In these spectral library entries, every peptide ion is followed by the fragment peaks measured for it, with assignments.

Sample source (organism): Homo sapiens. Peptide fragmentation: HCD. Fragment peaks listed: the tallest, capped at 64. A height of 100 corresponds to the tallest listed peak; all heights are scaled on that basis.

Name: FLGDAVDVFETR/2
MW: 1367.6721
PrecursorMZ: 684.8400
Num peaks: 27
120.081 65 imm. F
129.102 5
148.112 4
166.941 4
166.959 4
175.118 4 y1
192.409 4
213.537 4
233.165 83 a2
259.142 5 y2-NH3
261.160 27 b2
276.166 12 y2
286.139 7 internal-LGD
305.507 5
318.183 7 b3
552.275 11 y4
579.156 6
651.345 20 y5
665.357 6
692.787 6
766.368 50 y6
865.441 31 y7
936.476 38 y8
1108.526 100 y10
1125.385 6
1221.622 7
1263.047 7
How sure: very strong

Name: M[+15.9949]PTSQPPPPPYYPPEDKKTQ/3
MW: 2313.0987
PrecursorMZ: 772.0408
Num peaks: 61
124.112 3
136.075 18 imm. Y
139.581 4
151.848 4
159.886 3
181.095 5 b2-CH4SO
181.976 3
203.550 3
217.055 4
234.975 3
245.095 9 b2
248.118 6
249.128 4
329.645 30
360.929 4
369.656 4
378.171 55
391.700 4
423.219 8 y7++
426.697 59
471.746 100 y8++
475.224 25
488.214 3
543.220 14 b5-H2O
553.276 5 y9++
561.231 36 b5
567.269 7
605.305 4
618.293 5 internal-PPPYY
649.327 9 internal-PPPPPY
654.962 4
658.284 12 b6
695.369 11 internal-PPEDKK
707.361 4
715.340 5 internal-PPPPYY
731.861 14 y12++
755.339 9 b7
780.387 18 y13++
780.878 9
785.932 5
812.386 12
828.918 15 y14++
829.406 11
845.432 29 y7
877.438 30 y15++
896.458 4
935.281 4
942.485 87 y8
1105.549 11 y9
1106.527 5
1218.837 6
1268.629 7
1309.716 4
1365.654 25 y11
1372.596 7
1373.625 6
1462.709 18 y12
1463.742 11
1559.771 9 y13
1757.327 5
1889.845 4
How sure: very strong

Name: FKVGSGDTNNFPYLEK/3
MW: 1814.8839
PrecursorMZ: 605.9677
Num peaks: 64
120.080 80 imm. F
129.102 70 y1-H2O
143.118 4
147.112 8 y1
157.132 6
166.054 5
166.086 6
182.079 5
198.122 8
199.143 5
199.180 5
215.138 12
226.117 68
229.153 18
233.127 8 internal-PY-CO
240.136 4
242.149 5
258.143 9 y2-H2O
261.123 16 internal-PY
273.806 4
276.152 10 y2
276.173 10 b2
279.133 19
325.180 14 y5++
339.201 44
373.625 5
374.208 7 internal-PYL
375.242 8 b3
389.239 21 y3
398.712 5 y6++
413.740 11
422.234 5
440.249 20
441.182 4
503.248 8 internal-PYLE
510.736 6 b10++
522.273 4
552.300 19 y4
553.251 7
561.760 9
583.985 5
584.330 5
600.276 5
649.352 100 y5
675.388 4
691.334 11 b7
745.298 4
792.381 8 b8
794.931 13
796.420 16 y6
826.479 9
851.496 5
906.432 13 b9
910.473 11 y7
923.566 4
931.497 7
963.569 4
1003.437 15 b10-NH3
1020.470 18 b10
1024.516 6 y8
1167.519 5
1218.717 4
1438.691 4
1823.010 4
How sure: very strong